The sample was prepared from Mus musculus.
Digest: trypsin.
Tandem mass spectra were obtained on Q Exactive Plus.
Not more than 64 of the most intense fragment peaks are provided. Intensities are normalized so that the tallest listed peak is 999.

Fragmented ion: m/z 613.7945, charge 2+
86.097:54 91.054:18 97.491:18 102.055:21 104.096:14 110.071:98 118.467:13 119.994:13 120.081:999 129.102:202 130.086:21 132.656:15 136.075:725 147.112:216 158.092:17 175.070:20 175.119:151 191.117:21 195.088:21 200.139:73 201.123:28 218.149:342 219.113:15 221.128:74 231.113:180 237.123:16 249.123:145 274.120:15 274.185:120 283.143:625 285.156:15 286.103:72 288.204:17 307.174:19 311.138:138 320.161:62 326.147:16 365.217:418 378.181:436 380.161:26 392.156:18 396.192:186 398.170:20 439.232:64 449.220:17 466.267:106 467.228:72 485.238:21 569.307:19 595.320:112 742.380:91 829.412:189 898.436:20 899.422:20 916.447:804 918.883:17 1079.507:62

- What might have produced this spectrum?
  FYSSEPNNLR
How sure: 99%

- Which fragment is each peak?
  y1 (175.119) | y2 (288.204) | y5++ (307.174) | y6 (742.380) | y7 (829.412) | y8 (916.447) | y9 (1079.507) | b2 (311.138) | b3 (398.170) | y1-NH3 (158.092) | y8-H2O (898.436) | y8-NH3 (899.422) | b3-H2O (380.161) | a2 (283.143) | internal SS (175.070) | internal PNN (326.147) | internal PNNL (439.232) | immonium L/I (86.097) | immonium E (102.055) | immonium F (120.081) | immonium Y (136.075)

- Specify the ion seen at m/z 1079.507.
  The m/z 1079.507 peak is y9, meaning the last 9 residues (YSSEPNNLR), charge 1+.

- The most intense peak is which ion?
  The ion at m/z 120.081 is immonium F, corresponding to the immonium ion of phenylalanine.